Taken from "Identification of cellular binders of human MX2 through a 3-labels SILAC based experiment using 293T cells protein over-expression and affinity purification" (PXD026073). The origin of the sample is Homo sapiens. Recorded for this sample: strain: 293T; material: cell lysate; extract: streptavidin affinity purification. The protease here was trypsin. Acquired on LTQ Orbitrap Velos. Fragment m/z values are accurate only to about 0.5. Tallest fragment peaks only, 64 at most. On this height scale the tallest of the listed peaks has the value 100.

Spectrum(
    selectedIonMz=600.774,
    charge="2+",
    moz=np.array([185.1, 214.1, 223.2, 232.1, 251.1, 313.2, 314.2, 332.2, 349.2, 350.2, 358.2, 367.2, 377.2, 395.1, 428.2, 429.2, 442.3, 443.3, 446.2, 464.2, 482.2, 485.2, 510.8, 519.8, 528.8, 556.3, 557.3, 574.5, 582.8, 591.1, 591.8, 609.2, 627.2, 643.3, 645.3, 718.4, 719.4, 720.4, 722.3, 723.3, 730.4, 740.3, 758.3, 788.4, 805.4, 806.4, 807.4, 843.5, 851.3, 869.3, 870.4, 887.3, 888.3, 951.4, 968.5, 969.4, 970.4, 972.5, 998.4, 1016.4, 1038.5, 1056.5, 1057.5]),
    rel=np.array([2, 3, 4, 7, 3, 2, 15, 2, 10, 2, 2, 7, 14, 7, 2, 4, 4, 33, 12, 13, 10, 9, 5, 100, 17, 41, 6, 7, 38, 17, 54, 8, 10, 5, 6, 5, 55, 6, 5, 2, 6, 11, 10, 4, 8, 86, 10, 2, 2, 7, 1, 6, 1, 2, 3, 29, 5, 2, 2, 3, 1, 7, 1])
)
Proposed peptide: SGSYSYLEER(+10.01)
Confidence: 0.99
Other contenders: none in contention
Modified residues: a heavy SILAC label on R10
Explained intensity: 79%
Protein: Protein phosphatase 1 regulatory subunit 12A (PPP1R12A, O14974)
Position in protein: 908-917
Stretches of unproven order: S1-G2
Fragment annotation: 185.1: y1, 214.1: b3-H2O, 232.1: b3, 314.2: y2, 367.2: a4, 377.2: b4-H2O, 395.1: b4, 443.3: y3, 464.2: b5-H2O, 482.2: b5, 485.2: y7++, 519.8: y8-H2O++, 528.8: y8++, 556.3: y4, 591.8: p-H2O++, 627.2: b6-H2O, 645.3: b6, 719.4: y5, 720.4: y5 13C, 730.4: a7, 740.3: b7-H2O, 758.3: b7, 788.4: y6-H2O, 806.4: y6, 807.4: y6 13C, 869.3: b8-H2O, 887.3: b8, 888.3: b8 13C, 951.4: y7-H2O, 969.4: y7, 970.4: y7 13C, 998.4: b9-H2O, 1016.4: b9, 1038.5: y8-H2O, 1056.5: y8, 1057.5: y8 13C